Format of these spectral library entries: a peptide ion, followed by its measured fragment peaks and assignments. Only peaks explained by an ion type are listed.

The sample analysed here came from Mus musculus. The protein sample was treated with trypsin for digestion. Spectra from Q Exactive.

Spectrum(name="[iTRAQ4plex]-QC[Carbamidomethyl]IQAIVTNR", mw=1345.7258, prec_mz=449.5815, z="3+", mzs=[101.071, 112.087, 145.109, 157.134, 158.092, 175.119, 185.129, 216.098, 272.135, 273.168, 289.162, 373.182, 390.209, 405.203, 433.198, 472.250, 489.278, 546.283, 602.363, 646.347, 673.399, 674.341, 728.352, 745.379], intensities=[14, 7, 22, 10, 10, 41, 6, 8, 23, 34, 9, 16, 50, 15, 88, 8, 100, 48, 34, 7, 37, 46, 7, 25], assignment=["imm(Q)", "imm(R-NH3)", "whole tag", "AI-CO internal", "y1-NH3", "y1", "AI internal", "TN internal", "y2-NH3", "b1", "y2", "y3-NH3", "y3", "a2", "b2", "y4-NH3", "y4", "b3", "y5", "a4", "y6", "b4", "b5-NH3", "b5"])
ID confidence: 99%

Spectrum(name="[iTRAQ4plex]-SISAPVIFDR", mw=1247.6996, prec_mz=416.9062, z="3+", mzs=[112.087, 120.081, 145.109, 158.092, 169.133, 175.119, 197.128, 204.146, 232.141, 263.102, 273.119, 290.146, 317.230, 345.225, 414.246, 420.188, 432.258, 437.214, 475.301, 485.284, 503.294, 550.298, 649.367], intensities=[5, 65, 25, 20, 13, 100, 10, 7, 42, 5, 14, 8, 14, 44, 34, 10, 29, 35, 7, 52, 44, 53, 16], assignment=["imm(R-NH3)", "imm(F)", "whole tag", "y1-NH3", "PV-CO internal", "y1", "PV internal", "a1", "b1", "FD internal", "y2-NH3", "y2", "a2", "b2", "b3-H2O", "y3-NH3", "b3", "y3", "a4", "b4-H2O", "b4", "y4", "y5"])
ID confidence: 99%

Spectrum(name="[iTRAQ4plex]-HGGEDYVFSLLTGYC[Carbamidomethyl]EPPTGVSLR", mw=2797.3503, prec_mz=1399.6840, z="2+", mzs=[136.075, 145.109, 175.119, 254.173, 282.167, 288.202, 296.160, 353.183, 375.235, 396.211, 452.249, 474.303, 497.258, 525.253, 531.325, 539.283, 622.270, 640.280, 729.423, 775.345, 803.345, 808.466, 809.452, 826.478, 874.416, 875.419, 902.411, 1049.479, 1115.555, 1118.499, 1119.505, 1335.639, 1436.691, 1549.779], intensities=[4, 15, 26, 4, 17, 5, 6, 5, 5, 7, 9, 5, 5, 17, 6, 7, 5, 79, 6, 17, 42, 7, 24, 100, 7, 7, 27, 8, 6, 9, 11, 6, 5, 6], assignment=["imm(Y)", "whole tag", "y1", "a1", "b1", "y2", "PPT internal", "PPTG internal", "y3", "b3", "PPTGV internal", "y4", "a4", "b4", "y5", "PPTGVS internal", "b5-H2O", "b5", "y7", "a6", "b6", "y8-H2O", "y8-NH3", "y8", "a7", "a7 M+1", "b7", "b8", "y10", "b9-H2O", "b9-H2O M+1", "y12", "y13", "y14"])
ID confidence: 99%